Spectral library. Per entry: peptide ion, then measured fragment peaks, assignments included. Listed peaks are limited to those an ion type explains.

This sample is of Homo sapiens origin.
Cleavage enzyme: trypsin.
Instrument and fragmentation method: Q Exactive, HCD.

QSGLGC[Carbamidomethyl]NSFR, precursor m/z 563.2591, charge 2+
101.0712 79 a1
120.0808 27 imm(F)
133.0429 22 imm(C(cam))
143.1178 71 int. GL-CO
158.0916 20 y1-NH3
171.1126 31 int. GL
175.1188 121 y1
188.1027 72 a2
198.0871 133 b2-H2O
199.0710 53 b2-NH3
216.0977 93 b2
218.0594 22 int. GC[Carbamidomethyl]
255.1084 54 b3-H2O
256.0917 15 b3-NH3
273.1190 46 b3
305.1596 17 y2-NH3
322.1872 46 y2
368.1931 38 b4-H2O
369.1761 64 b4-NH3
409.2182 76 y3
425.2130 14 b5-H2O
426.1983 37 b5-NH3
443.2240 17 b5
506.2349 40 y4-NH3
523.2615 172 y4
554.2522 638 prec-H2O++
666.2651 34 y5-NH3
683.2913 210 y5
699.2875 12 b7-H2O
723.2861 91 y6-NH3
740.3122 999 y6
786.3199 17 b8-H2O
853.3958 109 y7
893.3900 29 y8-NH3
910.4178 466 y8
933.3857 13 b9-H2O
979.4344 29 y9-H2O
997.4493 190 y9
Match confidence: 99%